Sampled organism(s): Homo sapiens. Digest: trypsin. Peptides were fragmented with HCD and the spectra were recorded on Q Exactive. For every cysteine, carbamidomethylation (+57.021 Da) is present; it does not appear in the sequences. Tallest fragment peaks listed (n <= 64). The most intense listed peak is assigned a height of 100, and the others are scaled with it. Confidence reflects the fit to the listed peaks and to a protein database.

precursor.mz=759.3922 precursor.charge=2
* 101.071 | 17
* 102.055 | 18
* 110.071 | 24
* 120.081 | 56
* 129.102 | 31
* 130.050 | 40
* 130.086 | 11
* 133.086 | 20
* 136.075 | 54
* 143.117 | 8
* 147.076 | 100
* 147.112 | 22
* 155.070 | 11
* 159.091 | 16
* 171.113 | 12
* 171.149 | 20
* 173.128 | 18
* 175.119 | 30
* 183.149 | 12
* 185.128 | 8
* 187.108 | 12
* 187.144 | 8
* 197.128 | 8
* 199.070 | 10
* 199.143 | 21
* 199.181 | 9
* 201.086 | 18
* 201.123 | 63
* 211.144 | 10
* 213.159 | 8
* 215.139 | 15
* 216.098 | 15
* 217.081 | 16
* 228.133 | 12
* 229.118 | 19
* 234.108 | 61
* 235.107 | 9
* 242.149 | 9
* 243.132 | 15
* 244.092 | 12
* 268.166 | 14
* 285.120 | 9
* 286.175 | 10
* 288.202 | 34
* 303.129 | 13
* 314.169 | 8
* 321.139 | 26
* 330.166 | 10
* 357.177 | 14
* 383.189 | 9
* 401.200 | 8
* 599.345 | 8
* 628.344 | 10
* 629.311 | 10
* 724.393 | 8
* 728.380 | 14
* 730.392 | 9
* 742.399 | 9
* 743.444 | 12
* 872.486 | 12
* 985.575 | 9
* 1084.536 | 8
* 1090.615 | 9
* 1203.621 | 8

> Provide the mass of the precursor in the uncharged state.
The value is 1516.770 Da, the product of (m/z − 1.00728) and 2.

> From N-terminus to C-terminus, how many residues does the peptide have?
14 residues long.

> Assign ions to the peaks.
y1 +Q at 147.076; y2 +S at 234.108; y3 +S at 321.139; b2 +VV at 199.143; b3 +S at 286.175; b7 at 728.380; y1-NH3 at 130.050; y2-H2O at 216.098; y2-NH3 at 217.081; y3-H2O at 303.129; b3-H2O at 268.166; a2 at 171.149; int(LEA) at 314.169; int(SLE) at 330.166; int(LQD) at 357.177; int(SLEA) at 401.200; imm Q at 101.071; imm E at 102.055

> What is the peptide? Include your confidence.
VVSLEAELQDISSQ
Probability: 99%
Not ruled out: none found

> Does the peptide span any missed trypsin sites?
Zero missed sites.